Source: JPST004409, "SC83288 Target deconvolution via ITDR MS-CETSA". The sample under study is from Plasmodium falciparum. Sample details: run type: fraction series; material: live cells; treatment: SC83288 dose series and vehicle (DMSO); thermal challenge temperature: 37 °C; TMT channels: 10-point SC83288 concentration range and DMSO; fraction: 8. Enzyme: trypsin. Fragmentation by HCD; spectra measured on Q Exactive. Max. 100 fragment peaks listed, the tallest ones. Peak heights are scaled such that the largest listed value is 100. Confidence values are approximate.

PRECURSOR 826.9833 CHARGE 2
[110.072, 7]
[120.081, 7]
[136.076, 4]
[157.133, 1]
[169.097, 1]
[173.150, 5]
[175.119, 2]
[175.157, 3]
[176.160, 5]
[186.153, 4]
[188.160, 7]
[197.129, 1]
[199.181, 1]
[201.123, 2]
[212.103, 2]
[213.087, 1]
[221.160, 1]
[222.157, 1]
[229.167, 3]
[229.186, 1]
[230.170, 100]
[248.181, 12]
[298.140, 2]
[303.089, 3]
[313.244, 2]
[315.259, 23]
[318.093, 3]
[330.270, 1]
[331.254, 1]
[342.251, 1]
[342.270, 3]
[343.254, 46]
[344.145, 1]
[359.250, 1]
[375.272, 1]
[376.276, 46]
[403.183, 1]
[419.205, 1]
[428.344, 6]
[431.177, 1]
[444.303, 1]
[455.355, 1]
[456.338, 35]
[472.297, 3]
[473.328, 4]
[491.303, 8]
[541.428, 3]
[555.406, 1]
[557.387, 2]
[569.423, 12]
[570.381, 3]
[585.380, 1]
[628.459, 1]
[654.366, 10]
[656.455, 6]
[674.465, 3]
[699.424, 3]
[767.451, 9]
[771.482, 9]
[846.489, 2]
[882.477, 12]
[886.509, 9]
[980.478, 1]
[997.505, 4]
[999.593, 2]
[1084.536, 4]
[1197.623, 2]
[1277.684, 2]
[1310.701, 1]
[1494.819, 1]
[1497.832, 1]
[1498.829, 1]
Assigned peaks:
376.276,y1 +K(tmt)
491.303,y2 +D
654.366,y3 +Y
767.451,y4 +I
882.477,y5 +D
997.505,y6 +N(deam)
1084.536,y7 +S
1197.623,y8 +L
1310.701,y9 +L
343.254,b1 +(tmt)-L
456.338,b2 +L
569.423,b3 +L
656.455,b4 +S
771.482,b5 +N(deam)
886.509,b6 +D
999.593,b7 +I
1277.684,b9 +YD
359.250,y1-NH3
980.478,y6-NH3
315.259,a1
428.344,a2
541.428,a3
628.459,a4
201.123,int. LS
318.093,int. SN(deam)D
344.145,int. N(deam)DI
431.177,int. LSN(deam)D
136.076,Imm-Y
230.170,cleaved tag
Match: (tmt)-LLLSN(deam)DIYDK(tmt)
Confidence: 99%
Modifications: a TMT 6/10/11-plex tag on the N-terminus, deamidation on N5 and a TMT 6/10/11-plex tag on K10; Calculated monoisotopic mass: 1651.9438 Da; Precursor mass error: +5.0 ppm; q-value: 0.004; Order not fixed by the main ion series: none